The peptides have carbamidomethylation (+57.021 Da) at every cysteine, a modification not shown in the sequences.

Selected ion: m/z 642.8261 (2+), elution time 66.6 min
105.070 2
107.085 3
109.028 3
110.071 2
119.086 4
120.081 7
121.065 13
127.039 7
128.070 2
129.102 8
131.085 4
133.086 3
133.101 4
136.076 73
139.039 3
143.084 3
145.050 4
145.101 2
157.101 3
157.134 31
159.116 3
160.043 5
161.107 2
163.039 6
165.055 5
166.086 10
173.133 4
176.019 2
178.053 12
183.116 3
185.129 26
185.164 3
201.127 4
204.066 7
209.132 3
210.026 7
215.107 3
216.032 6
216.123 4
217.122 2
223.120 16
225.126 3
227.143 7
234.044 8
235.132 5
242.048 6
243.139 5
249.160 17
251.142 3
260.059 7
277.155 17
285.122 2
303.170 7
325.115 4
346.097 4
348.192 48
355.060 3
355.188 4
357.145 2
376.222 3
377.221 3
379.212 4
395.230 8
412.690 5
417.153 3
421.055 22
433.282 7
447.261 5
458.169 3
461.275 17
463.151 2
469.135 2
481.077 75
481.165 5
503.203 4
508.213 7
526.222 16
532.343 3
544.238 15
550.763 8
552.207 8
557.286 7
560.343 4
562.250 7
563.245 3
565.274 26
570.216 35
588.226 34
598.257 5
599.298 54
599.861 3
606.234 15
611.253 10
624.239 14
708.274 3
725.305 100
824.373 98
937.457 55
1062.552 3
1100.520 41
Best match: ALYLVCGERGF
Chance of being right: 0.99
PTMs: only the fixed ones; Chemical formula: C58H89N15O16S; Calculated monoisotopic mass: 1283.6332 Da; Error: +3.4 ppm; Backbone bonds with an ion: 7 of 10; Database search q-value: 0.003; Observed mass: 1283.638 Da
Fragment assignments: 166.086 y1, 379.212 y3, 565.274 y5, 725.305 y6, 824.373 y7, 412.690 y7 2+, 937.457 y8, 1100.520 y9, 550.763 y9 2+, 185.129 b2, 348.192 b3, 461.275 b4, 560.343 b5, 708.274 y6-NH3, 157.134 a2, 433.282 a4, 249.160 int(LY-CO), 277.155 int(LY), 376.222 int(YLV), 503.203 int(CGER), 120.081 F immonium, 136.076 Y immonium

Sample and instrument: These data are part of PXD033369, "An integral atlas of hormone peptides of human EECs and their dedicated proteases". Origin (species): Homo sapiens. Recorded for this sample: genotype: CPE knockout. Take into account that no protease digestion was applied to these peptides. Which instrument? Orbitrap Exploris 480.